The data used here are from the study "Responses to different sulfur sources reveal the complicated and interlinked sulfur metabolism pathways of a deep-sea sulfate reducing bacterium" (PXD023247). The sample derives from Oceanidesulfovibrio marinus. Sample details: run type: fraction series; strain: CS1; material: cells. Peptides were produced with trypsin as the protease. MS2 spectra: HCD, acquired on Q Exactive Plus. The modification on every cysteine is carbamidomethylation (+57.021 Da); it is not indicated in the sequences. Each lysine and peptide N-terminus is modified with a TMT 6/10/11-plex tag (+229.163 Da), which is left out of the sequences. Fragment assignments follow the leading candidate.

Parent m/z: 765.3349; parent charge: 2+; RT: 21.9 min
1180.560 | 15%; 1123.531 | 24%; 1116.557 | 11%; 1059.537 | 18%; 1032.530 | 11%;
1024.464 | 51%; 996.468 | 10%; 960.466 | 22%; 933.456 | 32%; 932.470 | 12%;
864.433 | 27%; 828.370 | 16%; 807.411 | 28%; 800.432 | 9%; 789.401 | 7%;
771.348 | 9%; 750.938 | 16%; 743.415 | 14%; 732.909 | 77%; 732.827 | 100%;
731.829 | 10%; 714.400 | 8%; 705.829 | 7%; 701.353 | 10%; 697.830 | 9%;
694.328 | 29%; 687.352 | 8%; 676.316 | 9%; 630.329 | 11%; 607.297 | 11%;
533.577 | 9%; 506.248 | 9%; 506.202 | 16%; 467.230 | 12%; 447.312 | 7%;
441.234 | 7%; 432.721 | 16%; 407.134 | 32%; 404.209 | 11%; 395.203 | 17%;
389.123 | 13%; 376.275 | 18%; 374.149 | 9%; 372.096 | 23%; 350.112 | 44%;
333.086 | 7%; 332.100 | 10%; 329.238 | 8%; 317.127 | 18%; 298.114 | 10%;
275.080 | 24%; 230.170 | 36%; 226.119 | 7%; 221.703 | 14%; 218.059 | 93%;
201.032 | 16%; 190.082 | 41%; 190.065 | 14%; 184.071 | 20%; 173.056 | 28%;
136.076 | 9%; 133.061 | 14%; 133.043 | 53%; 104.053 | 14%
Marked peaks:
* 104.053 = immonium M
* 133.043 = immonium C(cam)
* 133.061 = y1
* 173.056 = y2-NH3
* 190.082 = y2
* 230.170 = tag ion
* 275.080 = int. GCG
* 317.127 = int. GCV
* 332.100 = y3-H2O
* 333.086 = y3-NH3
* 350.112 = y3
* 374.149 = int. GCVG
* 389.123 = y4-H2O
* 407.134 = y4
* 506.202 = y5
* 506.248 = b2
* 607.297 = b3
* 630.329 = b4-CH4SO
* 676.316 = b4-H2O
* 694.328 = b4
* 743.415 = b5-CH4SO
* 789.401 = b5-H2O
* 800.432 = b6-CH4SO
* 807.411 = b5
* 864.433 = b6
* 960.466 = b7-CH4SO
* 996.468 = a7
* 1024.464 = b7
* 1059.537 = b8-CH4SO
* 1116.557 = b9-CH4SO
* 1123.531 = b8
* 1180.560 = b9
Candidate sequences:
1. M[Oxidation]ETSLGCVGCGN | 0.99
Mods: oxidation on M1
Molecular formula: C56[13C]4H101N16[15N]O23S3
Explained intensity: 51%
From protein: Pyrroline-5-carboxylate reductase (proC, A0A6P1ZEE9)
Protein's organism: Oceanidesulfovibrio marinus
Precursor neutral mass: 1528.655 Da
Stretches of unproven order: M1-E2